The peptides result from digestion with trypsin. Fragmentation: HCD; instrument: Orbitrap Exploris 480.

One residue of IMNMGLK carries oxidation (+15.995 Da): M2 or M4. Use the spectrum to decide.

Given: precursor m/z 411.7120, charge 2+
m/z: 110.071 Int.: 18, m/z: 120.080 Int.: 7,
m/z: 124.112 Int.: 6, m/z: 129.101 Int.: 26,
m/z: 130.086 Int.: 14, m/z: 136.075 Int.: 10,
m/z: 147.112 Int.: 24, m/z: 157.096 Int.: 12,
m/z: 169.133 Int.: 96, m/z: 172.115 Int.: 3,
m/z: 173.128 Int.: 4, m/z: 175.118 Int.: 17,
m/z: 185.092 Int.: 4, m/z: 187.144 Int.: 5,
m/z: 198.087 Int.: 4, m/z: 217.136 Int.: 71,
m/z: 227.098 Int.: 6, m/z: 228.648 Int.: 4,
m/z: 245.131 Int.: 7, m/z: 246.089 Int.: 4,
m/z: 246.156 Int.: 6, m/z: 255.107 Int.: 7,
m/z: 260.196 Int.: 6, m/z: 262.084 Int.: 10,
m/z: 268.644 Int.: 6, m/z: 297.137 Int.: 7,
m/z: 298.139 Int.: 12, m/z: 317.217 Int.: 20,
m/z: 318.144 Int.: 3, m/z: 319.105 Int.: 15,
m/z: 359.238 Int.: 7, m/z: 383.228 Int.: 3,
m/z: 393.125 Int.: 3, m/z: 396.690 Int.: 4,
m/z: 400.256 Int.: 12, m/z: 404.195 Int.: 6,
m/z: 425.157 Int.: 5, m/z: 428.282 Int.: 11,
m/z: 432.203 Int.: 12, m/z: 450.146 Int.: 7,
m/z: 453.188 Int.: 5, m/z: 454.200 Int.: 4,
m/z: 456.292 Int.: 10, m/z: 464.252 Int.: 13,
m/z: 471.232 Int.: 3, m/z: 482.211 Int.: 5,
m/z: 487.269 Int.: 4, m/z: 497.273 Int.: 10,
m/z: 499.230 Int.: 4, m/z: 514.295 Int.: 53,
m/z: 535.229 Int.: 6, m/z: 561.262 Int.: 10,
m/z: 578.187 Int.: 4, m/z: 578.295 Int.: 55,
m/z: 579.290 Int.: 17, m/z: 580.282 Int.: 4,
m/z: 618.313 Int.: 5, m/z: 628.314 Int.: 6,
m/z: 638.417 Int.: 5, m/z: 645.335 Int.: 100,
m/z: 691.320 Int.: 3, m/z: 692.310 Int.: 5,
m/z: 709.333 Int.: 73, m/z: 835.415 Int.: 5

So it is M4: IMNM(+15.99)GLK. On the basis of b2 at 245.131, y4 at 464.252 and y5 at 578.295, the site that fits is M4, not M2.

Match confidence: 99%
Fragment ions: 129.101 [y1-H2O], 130.086 [y1-NH3], 147.112 [y1], 217.136 [a2], 245.131 [b2], 260.196 [y2], 317.217 [y3], 318.144 [internal-M(+15.99)GL], 319.105 [internal-NM(+15.99)G], 393.125 [internal-MNM(+15.99)], 400.256 [y4-CH4SO], 450.146 [internal-MNM(+15.99)G], 464.252 [y4], 499.230 [b5-CH4SO], 514.295 [y5-CH4SO], 561.262 [y5-NH3], 578.295 [y5], 645.335 [y6-CH4SO], 692.310 [y6-NH3], 709.333 [y6]